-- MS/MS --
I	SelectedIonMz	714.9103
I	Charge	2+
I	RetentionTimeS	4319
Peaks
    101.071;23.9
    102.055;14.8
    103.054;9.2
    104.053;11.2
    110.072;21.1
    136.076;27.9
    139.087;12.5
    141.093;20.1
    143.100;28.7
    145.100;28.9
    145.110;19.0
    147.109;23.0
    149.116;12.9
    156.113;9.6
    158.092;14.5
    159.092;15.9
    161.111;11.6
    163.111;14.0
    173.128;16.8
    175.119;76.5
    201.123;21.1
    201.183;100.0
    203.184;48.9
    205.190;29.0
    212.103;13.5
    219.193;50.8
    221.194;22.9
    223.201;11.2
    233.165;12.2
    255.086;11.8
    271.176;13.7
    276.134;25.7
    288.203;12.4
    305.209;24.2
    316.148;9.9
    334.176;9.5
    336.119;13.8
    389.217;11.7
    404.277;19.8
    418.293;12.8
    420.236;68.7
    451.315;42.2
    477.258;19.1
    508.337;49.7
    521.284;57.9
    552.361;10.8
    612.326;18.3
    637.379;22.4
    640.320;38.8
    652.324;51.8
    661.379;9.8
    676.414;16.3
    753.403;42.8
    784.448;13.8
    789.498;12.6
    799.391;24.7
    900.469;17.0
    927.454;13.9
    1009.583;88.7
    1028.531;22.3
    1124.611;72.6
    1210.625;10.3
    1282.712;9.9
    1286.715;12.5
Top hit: (itraq8)-DGYLFQLLR
Match probability: 99%
Elemental formula: C60[13C]7H105N16[15N]O17 | Matched intensity: 39% | Backbone bonds with an ion: 8 of 8 | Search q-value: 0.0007 | From protein: Histidine-rich glycoprotein (HRG, P04196) | Stretches of unproven order: none
Interpreted peaks:
101.071  immonium Q
136.076  immonium Y
158.092  y1-NH3
175.119  y1
271.176  y2-NH3
288.203  y2
305.209  cleaved tag
334.176  internal-GYL
389.217  internal-LFQ
420.236  b1
477.258  b2
612.326  a3
640.320  b3
676.414  y5
753.403  b4
789.498  y6
900.469  b5
1009.583  y8
1028.531  b6
1124.611  b7-NH3

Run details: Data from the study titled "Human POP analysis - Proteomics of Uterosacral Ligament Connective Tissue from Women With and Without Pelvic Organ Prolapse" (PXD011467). Sample source (organism): Homo sapiens. Tissue ground in liquid nitrogen, extracted in SDS/DTT/Tris buffer at 95 °C with sonication, tryptic digestion, iTRAQ labelling, LC-MS/MS on a Q Exactive. Recorded for this sample: material: uterosacral ligament connective tissue. The proteins underwent trypsin digestion. Run on Q Exactive.